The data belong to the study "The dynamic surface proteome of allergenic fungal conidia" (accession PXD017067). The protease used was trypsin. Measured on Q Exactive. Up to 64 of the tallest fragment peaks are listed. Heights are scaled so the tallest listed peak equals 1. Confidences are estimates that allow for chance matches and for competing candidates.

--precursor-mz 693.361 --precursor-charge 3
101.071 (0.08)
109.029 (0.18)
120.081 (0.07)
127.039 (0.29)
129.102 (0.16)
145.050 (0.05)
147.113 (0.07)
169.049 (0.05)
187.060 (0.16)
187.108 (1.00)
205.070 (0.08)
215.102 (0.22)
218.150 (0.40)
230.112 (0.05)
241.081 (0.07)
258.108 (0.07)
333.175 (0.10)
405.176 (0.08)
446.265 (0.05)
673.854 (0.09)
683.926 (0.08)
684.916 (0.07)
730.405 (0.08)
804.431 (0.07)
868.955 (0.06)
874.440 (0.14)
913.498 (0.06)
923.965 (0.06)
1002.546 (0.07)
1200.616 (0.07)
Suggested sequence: DVQEFLTDKKEGLELDAK - 0.99
Formula: C91H148N22O33
Calculated monoisotopic mass: 2077.0579 Da
Backbone bonds with an ion: 9 of 17
Observed mass: 2077.061 Da
Stretches of unproven order: D1-V2, Q3-F5, T7-K9, E11-E14
Labelled peaks:
y_1: 147.113
y_2: 218.150
y_3: 333.175
y_4: 446.265
y_8: 874.440
y_9: 1002.546
y_12²⁺: 673.854
y_13²⁺: 730.405
b_2: 215.102
y_1-H2O: 129.102
y_16-NH3²⁺: 923.965
a_2: 187.108
int QE-CO: 230.112
int QE: 258.108
int QEF: 405.176
immonium Q: 101.071
immonium F: 120.081